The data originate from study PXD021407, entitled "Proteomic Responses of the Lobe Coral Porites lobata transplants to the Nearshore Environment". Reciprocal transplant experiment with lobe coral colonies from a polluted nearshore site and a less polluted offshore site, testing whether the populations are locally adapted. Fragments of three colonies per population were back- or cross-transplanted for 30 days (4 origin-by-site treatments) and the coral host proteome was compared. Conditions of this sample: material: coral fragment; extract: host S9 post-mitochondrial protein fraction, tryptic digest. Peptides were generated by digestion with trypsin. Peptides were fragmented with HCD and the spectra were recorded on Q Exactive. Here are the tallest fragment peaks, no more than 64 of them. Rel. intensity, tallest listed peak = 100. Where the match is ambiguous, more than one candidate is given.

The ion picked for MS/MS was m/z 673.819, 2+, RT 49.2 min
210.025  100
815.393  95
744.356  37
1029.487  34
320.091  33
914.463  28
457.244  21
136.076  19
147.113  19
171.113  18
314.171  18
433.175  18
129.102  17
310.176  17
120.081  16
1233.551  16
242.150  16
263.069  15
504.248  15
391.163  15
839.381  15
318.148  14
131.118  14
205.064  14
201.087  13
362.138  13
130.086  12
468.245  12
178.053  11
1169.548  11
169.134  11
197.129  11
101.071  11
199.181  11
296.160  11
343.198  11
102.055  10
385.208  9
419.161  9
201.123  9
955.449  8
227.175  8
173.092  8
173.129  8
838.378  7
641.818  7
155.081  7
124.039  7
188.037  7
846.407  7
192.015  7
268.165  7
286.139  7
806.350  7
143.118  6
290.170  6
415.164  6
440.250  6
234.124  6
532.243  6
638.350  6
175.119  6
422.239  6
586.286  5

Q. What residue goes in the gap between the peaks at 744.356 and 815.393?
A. The distance between the peaks is 71.037, which fits the residue mass of alanine (A), 71.037.

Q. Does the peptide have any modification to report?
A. Yes, this peptide carries oxidation on M3.

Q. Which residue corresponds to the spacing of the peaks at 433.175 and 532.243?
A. The spacing comes out at 99.068. That corresponds to valine (V), residue mass 99.068.

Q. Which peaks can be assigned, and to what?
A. 147.113 (y(1)), 310.176 (y(2)), 457.244 (y(3)), 586.286 (y(4)), 744.356 (y(6)), 815.393 (y(7)), 914.463 (y(8)), 1029.487 (y(9)), 1233.551 (y(11)), 171.113 (b(2)), 318.148 (b(3)), 433.175 (b(4)), 532.243 (b(5)), 129.102 (y(1)-H2O), 130.086 (y(1)-NH3), 1169.548 (y(11)-CH4SO), 415.164 (b(4)-H2O), 468.245 (b(5)-CH4SO), 143.118 (a(2)), 504.248 (a(5)), 641.818 (precursor-CH4SO²⁺), 205.064 (internal-GM[Oxidation]), 242.150 (internal-VAA), 263.069 (internal-M[Oxidation]D), 286.139 (internal-DVA), 320.091 (internal-GM[Oxidation]D), 362.138 (internal-M[Oxidation]DV), 419.161 (internal-GM[Oxidation]DV), 102.055 (E immonium), 120.081 (F immonium), 136.076 (Y immonium)

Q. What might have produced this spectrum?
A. {"IGM[Oxidation]DVAASEFYK": 0.99}

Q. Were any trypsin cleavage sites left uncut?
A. No.

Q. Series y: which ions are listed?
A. y1, y2, y3, y4, y6, y7, y8, y9 and y11.

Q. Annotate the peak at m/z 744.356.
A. m/z 744.356 is due to y(6), that is, the last 6 residues (ASEFYK), charge 1+.

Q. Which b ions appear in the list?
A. b2, b3, b4 and b5.